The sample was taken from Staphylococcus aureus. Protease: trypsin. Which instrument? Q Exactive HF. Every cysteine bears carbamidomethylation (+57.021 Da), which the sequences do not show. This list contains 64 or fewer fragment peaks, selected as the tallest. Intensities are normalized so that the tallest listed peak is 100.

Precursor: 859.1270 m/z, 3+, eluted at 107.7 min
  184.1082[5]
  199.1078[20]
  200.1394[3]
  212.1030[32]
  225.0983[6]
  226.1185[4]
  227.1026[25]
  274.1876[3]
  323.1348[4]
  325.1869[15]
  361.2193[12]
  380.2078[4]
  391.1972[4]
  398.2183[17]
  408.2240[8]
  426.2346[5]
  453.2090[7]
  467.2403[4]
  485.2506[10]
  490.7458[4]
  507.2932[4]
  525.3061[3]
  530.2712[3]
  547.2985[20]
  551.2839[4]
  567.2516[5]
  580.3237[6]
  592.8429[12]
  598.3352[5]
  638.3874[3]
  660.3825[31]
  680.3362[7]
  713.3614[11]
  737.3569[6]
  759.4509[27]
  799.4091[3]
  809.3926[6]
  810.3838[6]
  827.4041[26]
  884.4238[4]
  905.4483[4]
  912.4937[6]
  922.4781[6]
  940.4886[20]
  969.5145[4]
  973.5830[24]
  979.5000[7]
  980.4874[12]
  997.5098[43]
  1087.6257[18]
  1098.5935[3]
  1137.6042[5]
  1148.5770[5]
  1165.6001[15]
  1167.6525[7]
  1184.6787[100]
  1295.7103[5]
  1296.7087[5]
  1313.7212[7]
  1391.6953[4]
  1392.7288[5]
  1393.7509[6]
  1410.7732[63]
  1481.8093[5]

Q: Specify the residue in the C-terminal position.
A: R, that is, arginine.

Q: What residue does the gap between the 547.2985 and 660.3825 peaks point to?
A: They sit 113.0840 apart, and that matches leucine or isoleucine (L/I) (residue mass 113.0841).

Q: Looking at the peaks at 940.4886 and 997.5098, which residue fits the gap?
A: Gap of 57.0212 observed, consistent with residue mass 57.0215 for glycine (G).

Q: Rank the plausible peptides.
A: FLHSLDNLGPAPEPNLTVLWSVR
Confidence: firm, 99%
Not ruled out: none found

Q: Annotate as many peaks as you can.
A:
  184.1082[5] internal PN-CO
  199.1078[20] internal PE-CO
  200.1394[3] n/a
  212.1030[32] internal PN
  225.0983[6] internal HS
  226.1185[4] internal GPA
  227.1026[25] internal PE
  274.1876[3] y2
  323.1348[4] n/a
  325.1869[15] internal PNL
  361.2193[12] y3
  380.2078[4] b3-H2O
  391.1972[4] n/a
  398.2183[17] b3
  408.2240[8] n/a
  426.2346[5] internal PNLT
  453.2090[7] internal HSLD
  467.2403[4] b4-H2O
  485.2506[10] b4
  490.7458[4] b9-NH3^2
  507.2932[4] n/a
  525.3061[3] internal PNLTV
  530.2712[3] y4-NH3
  547.2985[20] y4
  551.2839[4] internal PEPNL
  567.2516[5] n/a
  580.3237[6] b5-H2O
  592.8429[12] y10^2
  598.3352[5] b5
  638.3874[3] internal PNLTVL
  660.3825[31] y5
  680.3362[7] n/a
  713.3614[11] b6
  737.3569[6] n/a
  759.4509[27] y6
  799.4091[3] a7
  809.3926[6] b7-H2O
  810.3838[6] b7-NH3
  827.4041[26] b7
  884.4238[4] n/a
  905.4483[4] n/a
  912.4937[6] a8
  922.4781[6] b8-H2O
  940.4886[20] b8
  969.5145[4] a9
  973.5830[24] y8
  979.5000[7] b9-H2O
  980.4874[12] b9-NH3
  997.5098[43] b9
  1087.6257[18] y9
  1098.5935[3] n/a
  1137.6042[5] a11
  1148.5770[5] b11-NH3
  1165.6001[15] b11
  1167.6525[7] y10-NH3
  1184.6787[100] y10
  1295.7103[5] y11-H2O
  1296.7087[5] y11-H2O isotope
  1313.7212[7] y11
  1391.6953[4] b13
  1392.7288[5] n/a
  1393.7509[6] y12-NH3
  1410.7732[63] y12
  1481.8093[5] y13

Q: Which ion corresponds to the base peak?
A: m/z 1184.6787 is assigned as y10, that is, the last 10 residues (PNLTVLWSVR), charge 1+.